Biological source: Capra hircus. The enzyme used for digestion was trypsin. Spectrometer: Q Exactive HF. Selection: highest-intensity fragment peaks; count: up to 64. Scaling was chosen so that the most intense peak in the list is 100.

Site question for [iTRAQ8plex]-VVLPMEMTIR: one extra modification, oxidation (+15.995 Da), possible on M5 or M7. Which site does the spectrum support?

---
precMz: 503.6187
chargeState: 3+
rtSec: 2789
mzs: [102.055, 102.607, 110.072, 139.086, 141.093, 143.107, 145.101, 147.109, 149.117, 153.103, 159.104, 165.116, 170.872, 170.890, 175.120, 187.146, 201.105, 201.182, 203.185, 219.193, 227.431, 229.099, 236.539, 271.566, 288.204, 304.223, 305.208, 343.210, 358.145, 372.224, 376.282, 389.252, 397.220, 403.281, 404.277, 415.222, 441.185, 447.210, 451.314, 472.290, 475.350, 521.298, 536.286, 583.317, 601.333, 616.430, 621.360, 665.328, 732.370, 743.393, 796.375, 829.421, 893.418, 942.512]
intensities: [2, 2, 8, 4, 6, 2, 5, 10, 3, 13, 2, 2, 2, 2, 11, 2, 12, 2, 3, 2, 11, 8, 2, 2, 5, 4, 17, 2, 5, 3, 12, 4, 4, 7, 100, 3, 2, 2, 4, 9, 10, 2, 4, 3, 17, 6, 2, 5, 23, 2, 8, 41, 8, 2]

Evidence: y4 at 536.286 and y5 at 665.328. Fits M7. Does not fit M5. Answer: M7 ([iTRAQ8plex]-VVLPMEM[Oxidation]TIR).

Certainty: 99%
Ion assignments: 404.277: b1, 829.421: y7-64, 732.370: y6-64, 601.333: y5-64, 201.105: int. PM-28, 376.282: a1, 175.120: y1, 475.350: a2, 472.290: y4-64, 229.099: int. PM, 893.418: y7, 796.375: y6, 616.430: b3, 288.204: y2, 665.328: y5, 358.145: int. PME, 536.286: y4, 389.252: y3, 372.224: y3-17, 102.055: Imm-E, 942.512: y8-64, 447.210: y7^2